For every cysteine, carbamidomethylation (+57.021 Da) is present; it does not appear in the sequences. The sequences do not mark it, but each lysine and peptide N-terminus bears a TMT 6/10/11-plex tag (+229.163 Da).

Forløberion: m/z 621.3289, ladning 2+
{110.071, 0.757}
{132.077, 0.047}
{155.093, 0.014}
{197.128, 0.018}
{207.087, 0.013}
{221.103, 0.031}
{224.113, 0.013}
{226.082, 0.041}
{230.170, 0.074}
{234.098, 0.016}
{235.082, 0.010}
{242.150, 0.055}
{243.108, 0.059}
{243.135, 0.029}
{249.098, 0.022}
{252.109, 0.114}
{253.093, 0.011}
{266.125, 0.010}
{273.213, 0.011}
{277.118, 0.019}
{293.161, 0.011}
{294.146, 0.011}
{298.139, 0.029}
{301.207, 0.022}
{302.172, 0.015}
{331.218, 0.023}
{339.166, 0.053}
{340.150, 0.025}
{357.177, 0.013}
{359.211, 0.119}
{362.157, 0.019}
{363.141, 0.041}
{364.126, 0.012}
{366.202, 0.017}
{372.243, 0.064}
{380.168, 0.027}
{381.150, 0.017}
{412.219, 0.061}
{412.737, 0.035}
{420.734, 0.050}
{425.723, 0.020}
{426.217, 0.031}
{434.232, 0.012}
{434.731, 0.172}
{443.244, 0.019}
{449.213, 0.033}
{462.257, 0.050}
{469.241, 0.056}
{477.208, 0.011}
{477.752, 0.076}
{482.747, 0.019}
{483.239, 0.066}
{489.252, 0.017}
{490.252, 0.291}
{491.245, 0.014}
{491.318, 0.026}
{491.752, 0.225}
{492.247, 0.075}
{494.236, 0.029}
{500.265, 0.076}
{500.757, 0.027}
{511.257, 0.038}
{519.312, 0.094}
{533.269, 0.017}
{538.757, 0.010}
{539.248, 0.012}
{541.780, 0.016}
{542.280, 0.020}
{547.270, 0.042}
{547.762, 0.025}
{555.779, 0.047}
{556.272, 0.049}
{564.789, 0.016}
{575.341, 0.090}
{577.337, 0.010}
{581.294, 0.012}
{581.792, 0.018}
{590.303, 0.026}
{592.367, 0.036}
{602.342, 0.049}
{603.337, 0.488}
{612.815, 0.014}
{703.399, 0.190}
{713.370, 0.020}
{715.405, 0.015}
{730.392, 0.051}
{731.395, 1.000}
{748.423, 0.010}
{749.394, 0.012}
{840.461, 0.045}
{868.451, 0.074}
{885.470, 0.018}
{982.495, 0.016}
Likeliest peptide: EMLQHNQL
How sure: 0.98
Runners-up: nothing close
Mods: only the fixed ones; Chemical formula: C50[13C]4H89N14[15N]O16S; Intensity explained: 71%; Bonds covered: 7 of 7; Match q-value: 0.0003; Source protein: Retinol-binding protein 3 (RBP3, P10745); Precursor neutral mass: 1240.643 Da; Peptide ends: one end was not made by the enzyme; Stretches of unproven order: none
Fragment annotation:
110.071	imm. H
224.113	int. HN-CO
230.170	tag ion
242.150	y2-H2O
243.108	int. NQ
243.135	y2-NH3
252.109	int. HN
266.125	int. QH
331.218	a1
357.177	y3-NH3
359.211	b1
380.168	int. QHN
425.723	b5-H2O^2
426.217	b5-NH3^2
434.731	b5^2
462.257	a2
482.747	b6-H2O^2
483.239	b6-NH3^2
490.252	b2
491.752	b6^2
494.236	y4-NH3
511.257	y4
547.270	b7-NH3^2
555.779	b7^2
575.341	a3
603.337	b3
612.815	precursor-NH3^2
703.399	a4
731.395	b4
840.461	a5
868.451	b5
982.495	b6

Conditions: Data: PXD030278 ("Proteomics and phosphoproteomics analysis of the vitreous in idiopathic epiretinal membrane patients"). The sample originates from Homo sapiens. Experimental condition: material: vitreous humor. Protein cleavage by trypsin. Instrument and fragmentation method: Orbitrap Exploris 480, HCD.